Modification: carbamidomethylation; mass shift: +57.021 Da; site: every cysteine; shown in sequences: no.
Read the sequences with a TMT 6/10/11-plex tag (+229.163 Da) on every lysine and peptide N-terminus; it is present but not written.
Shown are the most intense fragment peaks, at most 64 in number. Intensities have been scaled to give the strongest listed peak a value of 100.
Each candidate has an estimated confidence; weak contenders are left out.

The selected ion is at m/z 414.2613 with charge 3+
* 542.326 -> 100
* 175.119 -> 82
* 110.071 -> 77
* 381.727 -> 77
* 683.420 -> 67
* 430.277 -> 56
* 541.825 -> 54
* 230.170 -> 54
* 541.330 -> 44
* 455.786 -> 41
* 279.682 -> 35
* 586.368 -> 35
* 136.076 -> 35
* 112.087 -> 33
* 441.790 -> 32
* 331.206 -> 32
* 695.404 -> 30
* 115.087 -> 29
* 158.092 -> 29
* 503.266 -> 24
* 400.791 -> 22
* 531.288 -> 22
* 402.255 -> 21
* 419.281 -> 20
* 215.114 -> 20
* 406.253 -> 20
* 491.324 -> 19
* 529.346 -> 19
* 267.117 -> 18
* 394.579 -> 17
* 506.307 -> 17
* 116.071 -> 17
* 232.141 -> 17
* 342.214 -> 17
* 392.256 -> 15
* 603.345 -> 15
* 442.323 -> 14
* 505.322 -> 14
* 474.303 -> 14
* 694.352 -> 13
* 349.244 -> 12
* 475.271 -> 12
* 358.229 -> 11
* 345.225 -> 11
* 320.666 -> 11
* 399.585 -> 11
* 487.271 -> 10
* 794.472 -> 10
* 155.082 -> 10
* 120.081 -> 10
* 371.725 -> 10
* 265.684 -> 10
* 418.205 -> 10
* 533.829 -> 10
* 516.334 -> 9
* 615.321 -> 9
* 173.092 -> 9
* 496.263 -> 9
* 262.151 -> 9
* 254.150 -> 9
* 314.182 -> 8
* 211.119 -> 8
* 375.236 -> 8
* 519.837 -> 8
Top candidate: TARPGVVVGR (99%)
Formula: C51[13C]4H98N17[15N]O14
Protein match: Small ribosomal subunit protein uS3 (rpsC, Q31L13)
Residues: 70-79
Order taken from the database: T1-A2
Peak annotations:
175.12,y1
232.14,y2
430.28,y4
529.35,y5
586.37,y6
683.42,y7
342.21,y7++
402.26,b2
279.68,b3++
406.25,b6++
455.79,b7++
505.32,b8++
533.83,b9++
158.09,y1-NH3
215.11,y2-NH3
314.18,y3-NH3
541.33,b3-NH3
695.40,b5-NH3
794.47,b6-NH3
254.15,internal PGV
112.09,immonium R-NH3
230.17,cleaved tag

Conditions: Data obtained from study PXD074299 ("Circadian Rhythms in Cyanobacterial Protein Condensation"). Organism: Synechococcus elongatus PCC 7942 = FACHB-805. Peptides were generated by digestion with trypsin. Fragmentation: HCD; instrument: Orbitrap Fusion Lumos.